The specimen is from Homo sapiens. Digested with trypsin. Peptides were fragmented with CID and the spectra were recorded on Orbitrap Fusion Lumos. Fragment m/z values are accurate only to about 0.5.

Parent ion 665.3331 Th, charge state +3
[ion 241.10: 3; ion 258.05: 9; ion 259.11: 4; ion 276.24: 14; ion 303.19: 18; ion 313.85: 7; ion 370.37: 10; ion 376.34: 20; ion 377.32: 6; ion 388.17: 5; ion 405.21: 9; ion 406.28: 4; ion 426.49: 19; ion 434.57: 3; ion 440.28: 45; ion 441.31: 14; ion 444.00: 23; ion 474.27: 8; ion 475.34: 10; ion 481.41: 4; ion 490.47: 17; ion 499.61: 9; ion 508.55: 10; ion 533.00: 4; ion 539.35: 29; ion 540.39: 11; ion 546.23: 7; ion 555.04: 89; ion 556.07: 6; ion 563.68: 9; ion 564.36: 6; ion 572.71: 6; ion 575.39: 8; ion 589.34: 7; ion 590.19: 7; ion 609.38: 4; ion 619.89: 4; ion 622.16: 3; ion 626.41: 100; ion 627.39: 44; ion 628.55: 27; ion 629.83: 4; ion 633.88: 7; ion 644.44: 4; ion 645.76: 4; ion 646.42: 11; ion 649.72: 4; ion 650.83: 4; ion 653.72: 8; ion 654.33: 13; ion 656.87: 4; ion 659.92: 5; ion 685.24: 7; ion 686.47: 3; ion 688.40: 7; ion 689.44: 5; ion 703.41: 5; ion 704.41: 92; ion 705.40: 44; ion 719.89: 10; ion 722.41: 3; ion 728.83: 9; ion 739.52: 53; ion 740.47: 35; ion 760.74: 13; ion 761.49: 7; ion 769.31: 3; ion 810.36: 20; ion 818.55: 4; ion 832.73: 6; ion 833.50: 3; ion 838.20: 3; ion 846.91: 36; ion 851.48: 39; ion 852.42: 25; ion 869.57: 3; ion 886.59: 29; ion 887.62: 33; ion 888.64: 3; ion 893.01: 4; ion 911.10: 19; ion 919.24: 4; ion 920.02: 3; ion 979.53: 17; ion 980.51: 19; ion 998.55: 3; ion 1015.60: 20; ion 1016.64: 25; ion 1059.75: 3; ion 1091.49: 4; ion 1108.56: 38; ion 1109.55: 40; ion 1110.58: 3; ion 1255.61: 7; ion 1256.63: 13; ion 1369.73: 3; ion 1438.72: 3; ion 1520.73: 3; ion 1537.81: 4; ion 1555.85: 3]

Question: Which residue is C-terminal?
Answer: R (arginine).

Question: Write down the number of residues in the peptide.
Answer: 14 residues.

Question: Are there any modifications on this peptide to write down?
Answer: Affirmative: a TMT 6/10/11-plex tag on the N-terminus.

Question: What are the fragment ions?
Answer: y2+ at 303.19 | y3+ at 440.28 | y4+ at 539.35 | y5+ at 626.41 | y5++ at 313.85 | y6+ at 739.52 | y6++ at 370.37 | y7+ at 886.59 | y7++ at 444.00 | y8+ at 1015.60 | y8++ at 508.55 | y12+ at 1520.73 | y13++ at 818.55 | b2+ at 474.27 | b3+ at 575.39 | b4+ at 704.41 | b5+ at 851.48 | b5++ at 426.49 | b6+ at 979.53 | b6++ at 490.47 | b7+ at 1108.56 | b7++ at 555.04 | b8+ at 1255.61 | b10++ at 728.83 | y5-NH3+ at 609.38 | y6-NH3+ at 722.41 | y7-NH3+ at 869.57 | y8-NH3+ at 998.55 | b7-NH3+ at 1091.49 | b10-NH3+ at 1438.72 | b11-NH3+ at 1537.81 | y3+ isotope at 441.31 | y4+ isotope at 540.39 | y5+ isotope at 627.39 | b4+ isotope at 705.40 | b5+ isotope at 852.42

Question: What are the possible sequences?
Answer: (tmt)-EDTEFQEFLSVHQR
P(correct): 99%
Other contenders: none

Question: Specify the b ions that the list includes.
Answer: b2, b3, b4, b5, b6, b7, b8 and b10.